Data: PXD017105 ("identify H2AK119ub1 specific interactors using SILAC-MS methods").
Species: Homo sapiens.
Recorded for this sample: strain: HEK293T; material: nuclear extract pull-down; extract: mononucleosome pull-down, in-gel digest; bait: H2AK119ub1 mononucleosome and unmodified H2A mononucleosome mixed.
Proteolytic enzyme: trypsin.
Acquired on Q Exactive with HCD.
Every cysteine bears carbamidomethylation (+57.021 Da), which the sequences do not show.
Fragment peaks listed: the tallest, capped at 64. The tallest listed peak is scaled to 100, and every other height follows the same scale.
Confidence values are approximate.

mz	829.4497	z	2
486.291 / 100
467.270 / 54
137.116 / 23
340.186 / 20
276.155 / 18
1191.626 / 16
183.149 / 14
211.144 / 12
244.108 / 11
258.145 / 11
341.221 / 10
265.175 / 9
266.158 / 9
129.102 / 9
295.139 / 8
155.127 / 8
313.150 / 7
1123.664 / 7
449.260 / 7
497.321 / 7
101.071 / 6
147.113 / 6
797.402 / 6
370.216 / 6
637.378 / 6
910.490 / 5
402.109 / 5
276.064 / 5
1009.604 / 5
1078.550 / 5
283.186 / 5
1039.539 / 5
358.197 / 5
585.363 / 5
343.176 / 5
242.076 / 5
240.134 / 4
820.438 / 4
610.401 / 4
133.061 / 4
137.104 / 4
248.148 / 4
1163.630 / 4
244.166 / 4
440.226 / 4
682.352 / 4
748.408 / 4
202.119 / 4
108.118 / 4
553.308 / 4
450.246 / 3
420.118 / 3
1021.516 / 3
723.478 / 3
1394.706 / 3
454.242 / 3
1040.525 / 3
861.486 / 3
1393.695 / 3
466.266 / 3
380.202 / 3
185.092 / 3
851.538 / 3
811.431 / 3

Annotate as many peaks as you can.
101.071 is immonium Q, 137.116 is y1-18, 155.127 is y1, 240.134 is int(GSL-18), 248.148 is b3-17, 258.145 is int(GSL), 265.175 is b3, 266.158 is y2-17, 283.186 is y2, 295.139 is int(PSQ-18), 313.150 is int(PSQ), 370.216 is y3, 449.260 is y4-18, 450.246 is y4-17, 467.270 is y4, 637.378 is y6, 748.408 is b8, 797.402 is y7, 820.438 is precursor-18^2, 861.486 is b9, 910.490 is y8, 1021.516 is b10, 1039.539 is y9, 1078.550 is b11, 1163.630 is a12, 1191.626 is b12

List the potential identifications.
K[Label:13C(6)15N(2)]AGPGSLELCGLPSQK[Label:13C(6)15N(2)]
Est. probability: 99%

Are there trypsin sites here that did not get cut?
Zero missed sites.